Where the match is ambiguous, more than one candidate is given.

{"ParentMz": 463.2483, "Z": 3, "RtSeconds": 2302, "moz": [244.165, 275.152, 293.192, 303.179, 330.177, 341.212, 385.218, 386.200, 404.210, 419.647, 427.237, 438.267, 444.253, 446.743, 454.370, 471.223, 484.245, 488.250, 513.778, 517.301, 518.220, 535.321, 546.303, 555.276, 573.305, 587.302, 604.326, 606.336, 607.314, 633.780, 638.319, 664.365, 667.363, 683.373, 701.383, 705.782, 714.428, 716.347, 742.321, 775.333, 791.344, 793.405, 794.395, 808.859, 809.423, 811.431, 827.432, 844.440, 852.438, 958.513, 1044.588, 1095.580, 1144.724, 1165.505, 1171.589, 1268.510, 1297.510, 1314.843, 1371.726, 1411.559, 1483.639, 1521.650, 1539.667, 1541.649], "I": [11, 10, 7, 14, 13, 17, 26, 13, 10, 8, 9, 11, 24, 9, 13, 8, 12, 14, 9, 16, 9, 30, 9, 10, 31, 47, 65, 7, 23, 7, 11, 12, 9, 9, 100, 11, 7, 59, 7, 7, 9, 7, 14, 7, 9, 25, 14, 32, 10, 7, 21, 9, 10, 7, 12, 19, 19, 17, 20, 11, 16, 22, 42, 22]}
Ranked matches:
1. EITSLKEHFGAR, 99%
Molecular formula: C61H98N18O19; Theoretical neutral mass: 1386.7256 Da; Precursor error: -1.8 ppm; Explained intensity: 19%; Organism: Homo sapiens; Neutral mass: 1386.723 Da; Order taken from the database: E1-I2, T3-L5, H8-F9, G10-A11
Annotated peaks: y3 303.179 | y9-H2O^2 513.778 | y10^2 573.305 | y5 587.302 | b11^2 607.314 | y6 716.347 | y7 844.440
Likely interfering peptide: IFEPPPPK (2+), giving y2 244.165 | y4 438.267 | y5 535.321 | y6 664.365 | y7 811.431

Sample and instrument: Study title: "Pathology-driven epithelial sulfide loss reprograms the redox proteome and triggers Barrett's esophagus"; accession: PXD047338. Organism of origin: Homo sapiens. Experimental condition: material: esophageal biopsy. Digestion: trypsin. Measured on timsTOF Pro 2.